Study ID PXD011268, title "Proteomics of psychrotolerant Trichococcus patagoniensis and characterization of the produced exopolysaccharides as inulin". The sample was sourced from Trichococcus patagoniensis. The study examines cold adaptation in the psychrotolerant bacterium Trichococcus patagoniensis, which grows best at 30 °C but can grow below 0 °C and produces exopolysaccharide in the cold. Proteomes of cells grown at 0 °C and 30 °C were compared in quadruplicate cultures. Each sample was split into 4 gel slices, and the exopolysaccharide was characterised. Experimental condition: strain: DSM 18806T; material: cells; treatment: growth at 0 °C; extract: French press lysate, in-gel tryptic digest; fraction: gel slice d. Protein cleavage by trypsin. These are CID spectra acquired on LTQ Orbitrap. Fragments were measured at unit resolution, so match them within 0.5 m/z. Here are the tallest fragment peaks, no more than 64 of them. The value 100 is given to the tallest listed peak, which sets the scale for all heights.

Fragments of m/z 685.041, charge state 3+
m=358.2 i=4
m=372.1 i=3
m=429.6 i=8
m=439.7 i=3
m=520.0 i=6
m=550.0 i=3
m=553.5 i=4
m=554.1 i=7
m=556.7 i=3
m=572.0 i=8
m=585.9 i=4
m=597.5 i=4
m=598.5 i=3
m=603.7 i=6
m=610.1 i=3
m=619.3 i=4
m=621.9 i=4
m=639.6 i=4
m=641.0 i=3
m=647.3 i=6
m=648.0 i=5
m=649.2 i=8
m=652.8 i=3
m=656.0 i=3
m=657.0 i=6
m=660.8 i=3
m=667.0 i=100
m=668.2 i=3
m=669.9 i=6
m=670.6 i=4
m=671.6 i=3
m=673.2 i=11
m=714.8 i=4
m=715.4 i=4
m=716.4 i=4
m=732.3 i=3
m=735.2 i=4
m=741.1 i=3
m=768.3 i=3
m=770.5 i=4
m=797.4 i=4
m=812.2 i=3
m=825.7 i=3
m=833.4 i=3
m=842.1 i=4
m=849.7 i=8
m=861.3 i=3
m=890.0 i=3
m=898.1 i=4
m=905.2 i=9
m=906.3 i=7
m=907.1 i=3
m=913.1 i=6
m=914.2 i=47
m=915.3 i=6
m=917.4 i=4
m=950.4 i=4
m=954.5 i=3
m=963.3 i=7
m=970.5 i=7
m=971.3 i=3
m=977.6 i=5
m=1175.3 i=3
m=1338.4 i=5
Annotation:
715.4 y6
770.5 y12(2+)
849.7 y14(2+) +GT
914.2 y15(2+) +E
970.5 y16(2+) +L
917.4 b8
669.9 b11(2+) +EEY
905.2 y15-H2O(2+) or b15(2+)
Hits:
1. LLEGTFQKEEYPVFKPK: confident, 99%
Formula: C98H149N21O27
Monoisotopic mass: 2052.0932 Da
Intensity explained: 21%
Backbone bonds with an ion: 6 of 16
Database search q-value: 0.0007
Residues whose order the peaks leave open: G4-T5, F6-K8, E9-Y11, P12-K17